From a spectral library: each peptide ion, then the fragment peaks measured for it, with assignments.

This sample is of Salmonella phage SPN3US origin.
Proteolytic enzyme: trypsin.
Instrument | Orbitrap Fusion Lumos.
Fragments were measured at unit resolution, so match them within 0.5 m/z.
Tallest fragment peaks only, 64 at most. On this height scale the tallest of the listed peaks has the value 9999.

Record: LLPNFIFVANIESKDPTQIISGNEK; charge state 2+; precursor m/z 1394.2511
picco 1086.59 int. 9999 "y10"
picco 359.12 int. 8251
picco 534.24 int. 7968 "y5"
picco 472.27 int. 7499
picco 647.22 int. 6201 "y6"
picco 619.42 int. 5278
picco 718.33 int. 4030
picco 585.28 int. 3925 "b5"
picco 212.23 int. 3547
picco 1281.04 int. 3525 "y23++"
picco 557.25 int. 3349 "a5"
picco 447.15 int. 3344 "y4"
picco 831.43 int. 2922
picco 698.35 int. 2546 "b6"
picco 444.15 int. 2500
picco 602.39 int. 2472
picco 789.22 int. 2462
picco 760.35 int. 2457 "y7"
picco 331.18 int. 2204
picco 568.40 int. 2115
picco 261.19 int. 2102
picco 944.62 int. 2049 "b8"
picco 732.44 int. 1892
picco 692.00 int. 1769
picco 1201.53 int. 1682 "y11"
picco 555.42 int. 1660
picco 390.19 int. 1648 "y3"
picco 1016.46 int. 1614
picco 903.43 int. 1499
picco 199.08 int. 1496 "a2"
picco 701.44 int. 1479
picco 427.30 int. 1445
picco 1017.33 int. 1413
picco 175.07 int. 1401
picco 845.74 int. 1401
picco 325.13 int. 1388
picco 520.39 int. 1385
picco 229.11 int. 1372
picco 473.49 int. 1363
picco 690.27 int. 1340
picco 540.30 int. 1328
picco 761.36 int. 1327 "y7 iso1"
picco 499.43 int. 1310
picco 803.46 int. 1297
picco 502.14 int. 1243
picco 374.23 int. 1230
picco 408.17 int. 1186
picco 1041.69 int. 1162
picco 454.19 int. 1157
picco 343.26 int. 1154
picco 535.10 int. 1144 "y5 iso1"
picco 517.16 int. 1140 "y5-NH3"
picco 440.27 int. 1130
picco 324.20 int. 1129 "b3"
picco 442.37 int. 1127
picco 673.35 int. 1127
picco 596.17 int. 1116
picco 674.35 int. 1113
picco 487.42 int. 1100
picco 258.22 int. 1099
picco 430.91 int. 1089
picco 620.30 int. 1088
picco 781.30 int. 1073
picco 276.16 int. 1056 "y2"
How sure: near certain

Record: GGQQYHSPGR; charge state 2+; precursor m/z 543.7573
picco 416.21 int. 9999 "y4"
picco 553.23 int. 8319 "y5"
picco 716.32 int. 6616 "y6"
picco 329.18 int. 6142 "y3"
picco 535.24 int. 3774
picco 260.11 int. 3344
picco 844.32 int. 3161 "y7"
picco 534.51 int. 2854
picco 243.11 int. 2617 "b3"
picco 526.31 int. 2477
picco 413.87 int. 2232
picco 285.15 int. 2225
picco 175.14 int. 1827 "y1"
picco 671.27 int. 1777 "b6"
picco 371.15 int. 1689 "b4"
picco 101.13 int. 1677
picco 398.24 int. 1654 "y4-H2O"
picco 527.25 int. 1571
picco 356.07 int. 1521
picco 115.08 int. 1473 "b2"
picco 299.22 int. 1461
picco 758.24 int. 1442 "b7"
picco 468.97 int. 1288
picco 370.17 int. 1180
picco 374.21 int. 1177
picco 478.26 int. 1172
picco 489.31 int. 1171
picco 257.24 int. 1135
picco 129.17 int. 1094
picco 477.61 int. 1092
picco 643.29 int. 1050 "a6"
picco 143.10 int. 989
picco 827.31 int. 987
picco 277.14 int. 936 "y5++"
picco 240.12 int. 911
picco 506.40 int. 906
picco 132.16 int. 905
picco 244.16 int. 887
picco 171.08 int. 859
picco 215.14 int. 823 "a3 or y2-NH3"
picco 241.12 int. 810
picco 353.22 int. 768 "b4-H2O"
picco 500.16 int. 746
picco 515.21 int. 744 "y9++"
picco 517.24 int. 741 "b5-NH3"
picco 417.04 int. 727 "y4 iso1"
picco 354.14 int. 717
picco 225.19 int. 692 "b3-H2O"
picco 422.86 int. 691 "y7++"
picco 268.15 int. 682
picco 388.23 int. 673
picco 312.33 int. 671
picco 327.17 int. 654
picco 242.20 int. 638
picco 110.14 int. 622 "immonium H"
picco 554.16 int. 613 "y5 iso1"
picco 186.27 int. 611
picco 232.23 int. 593 "y2"
picco 301.11 int. 584
picco 717.28 int. 583 "y6 iso1"
picco 469.89 int. 582
picco 387.25 int. 570
picco 214.16 int. 567 "y2-H2O"
picco 358.40 int. 560
How sure: near certain

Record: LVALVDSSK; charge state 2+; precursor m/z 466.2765
picco 185.18 int. 9999 "a2"
picco 719.35 int. 8925 "y7"
picco 448.20 int. 8686
picco 561.26 int. 8031
picco 258.09 int. 4270
picco 674.34 int. 3779
picco 129.22 int. 3584 "y1-H2O"
picco 213.21 int. 3271 "b2"
picco 317.22 int. 2207
picco 535.22 int. 2171 "y5"
picco 436.24 int. 1905 "y4"
picco 175.15 int. 1850
picco 321.18 int. 1806 "y3"
picco 371.23 int. 1787
picco 648.34 int. 1600 "y6"
picco 300.19 int. 1479
picco 102.10 int. 1473
picco 284.20 int. 1396 "b3"
picco 818.36 int. 1374 "y8"
picco 243.17 int. 1256
picco 187.09 int. 1228
picco 215.19 int. 1142
picco 147.09 int. 1069 "y1"
picco 343.19 int. 963
picco 197.12 int. 929
picco 199.20 int. 906
picco 157.16 int. 876
picco 130.16 int. 871
picco 860.40 int. 867
picco 128.20 int. 856
picco 326.13 int. 799
picco 353.25 int. 748
picco 227.23 int. 732
picco 246.17 int. 727
picco 234.15 int. 721 "y2"
picco 689.31 int. 716
picco 803.32 int. 689
picco 325.18 int. 659
picco 230.22 int. 643
picco 244.16 int. 641
picco 229.21 int. 637
picco 449.19 int. 600
picco 431.25 int. 586
picco 338.19 int. 562
picco 438.24 int. 549
picco 720.33 int. 518 "y7 iso1"
picco 457.24 int. 516 "parent-H2O++"
picco 171.16 int. 507
picco 110.12 int. 498
picco 225.16 int. 475
picco 186.20 int. 471
picco 456.23 int. 467
picco 399.20 int. 452
picco 701.39 int. 435 "y7-H2O"
picco 562.30 int. 424
picco 272.13 int. 420
picco 367.17 int. 418
picco 211.15 int. 409
picco 421.39 int. 409
picco 158.12 int. 395
picco 254.26 int. 388
picco 369.18 int. 386
picco 143.28 int. 385
picco 517.25 int. 380 "y5-H2O"
How sure: near certain

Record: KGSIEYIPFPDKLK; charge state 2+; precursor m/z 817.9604
picco 844.45 int. 9999 "y7"
picco 129.10 int. 8256 "y1-H2O"
picco 341.22 int. 7919
picco 809.14 int. 7529 "parent-H2O++"
picco 600.31 int. 7485 "y5"
picco 791.40 int. 7104 "b7"
picco 1035.49 int. 3591 "b9"
picco 388.25 int. 3366 "y3"
picco 260.22 int. 3027 "y2"
picco 785.77 int. 2917
picco 454.21 int. 2644
picco 175.11 int. 2588
picco 358.21 int. 2490 "a4"
picco 745.00 int. 2455 "b13++ or y13-H2O++"
picco 585.25 int. 2380
picco 698.34 int. 2264
picco 147.12 int. 2225 "y1"
picco 515.29 int. 2196 "b5"
picco 763.36 int. 2118 "a7"
picco 678.28 int. 2101 "b6"
picco 186.10 int. 2080 "b2"
picco 680.36 int. 2062
picco 130.02 int. 2015
picco 957.52 int. 1932 "y8"
picco 1120.56 int. 1893 "y9"
picco 169.10 int. 1892 "b2-NH3"
picco 800.17 int. 1870
picco 136.18 int. 1830 "immonium Y"
picco 436.25 int. 1687
picco 735.80 int. 1665
picco 386.27 int. 1631 "b4"
picco 624.36 int. 1617
picco 213.24 int. 1598
picco 244.20 int. 1590
picco 226.13 int. 1534
picco 601.33 int. 1531 "y5 iso1"
picco 185.11 int. 1492
picco 110.12 int. 1485
picco 623.27 int. 1485
picco 245.09 int. 1431
picco 1012.50 int. 1428
picco 240.16 int. 1395
picco 747.42 int. 1362 "y6"
picco 1249.61 int. 1354 "y10"
picco 157.03 int. 1344
picco 622.27 int. 1341
picco 812.32 int. 1333
picco 297.18 int. 1321
picco 273.19 int. 1315 "b3"
picco 340.20 int. 1288
picco 323.18 int. 1284
picco 368.27 int. 1242 "b4-H2O"
picco 330.23 int. 1240
picco 497.25 int. 1199 "b5-H2O"
picco 488.26 int. 1196
picco 268.14 int. 1169
picco 550.29 int. 1164
picco 339.19 int. 1149
picco 387.13 int. 1136
picco 753.73 int. 1131
picco 201.15 int. 1128
picco 607.18 int. 1128
picco 793.50 int. 1120
picco 187.12 int. 1119
How sure: near certain

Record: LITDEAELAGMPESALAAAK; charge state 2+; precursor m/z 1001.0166
picco 857.42 int. 9999 "y9"
picco 1045.41 int. 9047 "y11"
picco 1116.46 int. 5727 "y12"
picco 199.20 int. 3239 "a2"
picco 227.11 int. 3188 "b2"
picco 360.23 int. 2966 "y4"
picco 659.25 int. 2697
picco 1229.64 int. 2697 "y13"
picco 772.32 int. 2578 "b7"
picco 417.16 int. 2286
picco 346.14 int. 2190
picco 988.39 int. 1821 "y10"
picco 546.18 int. 1810
picco 631.33 int. 1749 "y7"
picco 641.25 int. 1720
picco 314.17 int. 1708
picco 459.24 int. 1697
picco 530.24 int. 1682
picco 443.19 int. 1527 "b4"
picco 473.23 int. 1494 "y5"
picco 544.28 int. 1490 "y6"
picco 289.26 int. 1474 "y3"
picco 640.32 int. 1454
picco 217.20 int. 1294
picco 498.26 int. 1280
picco 828.33 int. 1279
picco 858.35 int. 1271 "y9 iso1"
picco 425.26 int. 1218 "b4-H2O"
picco 218.11 int. 1183 "y2"
picco 843.39 int. 1168
picco 1046.44 int. 1168 "y11 iso1"
picco 754.40 int. 1166 "b7-H2O"
picco 385.23 int. 1146
picco 643.26 int. 1117 "b6"
picco 569.25 int. 1115
picco 1358.57 int. 1089 "y14"
picco 757.27 int. 1077
picco 427.19 int. 1053
picco 445.17 int. 1011
picco 572.29 int. 1008 "b5"
picco 528.17 int. 991
picco 330.18 int. 989
picco 201.15 int. 978 "y2-NH3"
picco 730.27 int. 975
picco 328.24 int. 963 "b3"
picco 512.24 int. 963
picco 399.19 int. 954
picco 711.32 int. 905
picco 316.15 int. 894
picco 245.17 int. 879
picco 712.24 int. 867
picco 554.19 int. 862 "b5-H2O"
picco 1117.49 int. 812 "y12 iso1"
picco 625.30 int. 806 "b6-H2O"
picco 686.32 int. 802
picco 885.38 int. 740 "b8"
picco 147.13 int. 712 "y1"
picco 626.31 int. 709
picco 787.31 int. 696
picco 825.43 int. 696
picco 470.22 int. 685
picco 298.16 int. 676
picco 900.36 int. 676
picco 810.26 int. 673
How sure: near certain

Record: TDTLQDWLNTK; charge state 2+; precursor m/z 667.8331
picco 217.15 int. 9999 "b2"
picco 904.40 int. 8417 "y7"
picco 318.20 int. 7958 "b3"
picco 776.38 int. 7787 "y6"
picco 300.20 int. 7031 "b3-H2O"
picco 362.26 int. 6498 "y3"
picco 187.21 int. 5844
picco 661.35 int. 5551 "y5"
picco 887.37 int. 5180
picco 475.30 int. 4218 "y4"
picco 239.20 int. 4035
picco 215.25 int. 4008
picco 171.20 int. 3730
picco 413.24 int. 3725 "b4-H2O"
picco 385.25 int. 3354
picco 189.18 int. 3276 "a2"
picco 1017.42 int. 3274 "y8"
picco 248.23 int. 3088 "y2"
picco 120.26 int. 3017
picco 129.21 int. 2878 "y1-H2O"
picco 1118.50 int. 2673 "y9"
picco 314.19 int. 2452
picco 147.22 int. 2219 "y1"
picco 345.23 int. 2165 "y3-NH3"
picco 199.17 int. 2092 "b2-H2O"
picco 939.49 int. 1977
picco 213.24 int. 1971
picco 403.27 int. 1897 "a4"
picco 136.19 int. 1848
picco 396.25 int. 1815
picco 739.41 int. 1772
picco 886.39 int. 1741 "y7-H2O"
picco 272.25 int. 1723
picco 312.21 int. 1716
picco 244.17 int. 1586
picco 169.25 int. 1571
picco 130.21 int. 1527
picco 458.24 int. 1512 "y4-NH3"
picco 302.18 int. 1506
picco 430.20 int. 1503
picco 538.36 int. 1503
picco 186.16 int. 1457
picco 110.21 int. 1431
picco 443.83 int. 1411
picco 216.14 int. 1384
picco 868.47 int. 1366
picco 175.15 int. 1343
picco 159.12 int. 1341 "immonium W"
picco 284.21 int. 1313
picco 243.24 int. 1269
picco 274.18 int. 1250
picco 738.42 int. 1248
picco 658.63 int. 1239
picco 290.20 int. 1231 "a3"
picco 197.23 int. 1224
picco 240.28 int. 1159
picco 551.03 int. 1110
picco 431.23 int. 1102
picco 440.26 int. 1087
picco 1092.43 int. 1083
picco 526.18 int. 1077
picco 651.39 int. 1049
picco 341.18 int. 1048
picco 242.22 int. 1041
How sure: near certain